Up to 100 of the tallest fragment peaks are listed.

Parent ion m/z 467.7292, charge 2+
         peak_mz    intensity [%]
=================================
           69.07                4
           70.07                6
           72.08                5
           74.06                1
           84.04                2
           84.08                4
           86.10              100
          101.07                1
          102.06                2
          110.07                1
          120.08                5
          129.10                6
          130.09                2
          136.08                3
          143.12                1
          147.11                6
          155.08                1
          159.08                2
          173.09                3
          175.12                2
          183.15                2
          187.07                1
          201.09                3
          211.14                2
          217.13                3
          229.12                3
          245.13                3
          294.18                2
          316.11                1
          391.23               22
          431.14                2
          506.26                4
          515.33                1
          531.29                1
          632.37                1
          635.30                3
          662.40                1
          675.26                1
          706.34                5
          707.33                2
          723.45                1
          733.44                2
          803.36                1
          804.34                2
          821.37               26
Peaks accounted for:
70.07 → imm P
84.04 → imm E-H2O
84.08 → imm K-NH3
86.10 → imm L/I
102.06 → imm E
120.08 → imm F
129.10 → y1-H2O
130.09 → y1-NH3
147.11 → y1
159.08 → internal N(deam)A-CO
173.09 → internal AE-CO
187.07 → internal N(deam)A
201.09 → internal AE
217.13 → internal PF-CO
229.12 → b2
245.13 → internal PF
294.18 → y2
316.11 → internal N(deam)AE
391.23 → y3
431.14 → internal N(deam)AED
506.26 → y4
635.30 → y5
706.34 → y6
803.36 → y7-H2O
804.34 → y7-NH3
821.37 → y7
Match: IN(deam)AEDPFK (99%)
Calculated monoisotopic mass: 933.4444 Da
Precursor error: -0.6 ppm
Share of listed intensity explained: 87%
Order not fixed by the main ion series: none

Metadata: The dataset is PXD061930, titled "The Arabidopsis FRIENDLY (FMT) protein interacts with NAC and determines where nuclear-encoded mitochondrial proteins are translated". The sample derives from Arabidopsis thaliana. The sample: material: seedlings; time: 8 days growth, 6 h biotin labelling; medium: liquid medium; extract: streptavidin-purified biotinylated proteins, on-bead trypsin digest. Peptides were generated by digestion with trypsin. Data were collected on Q Exactive Plus.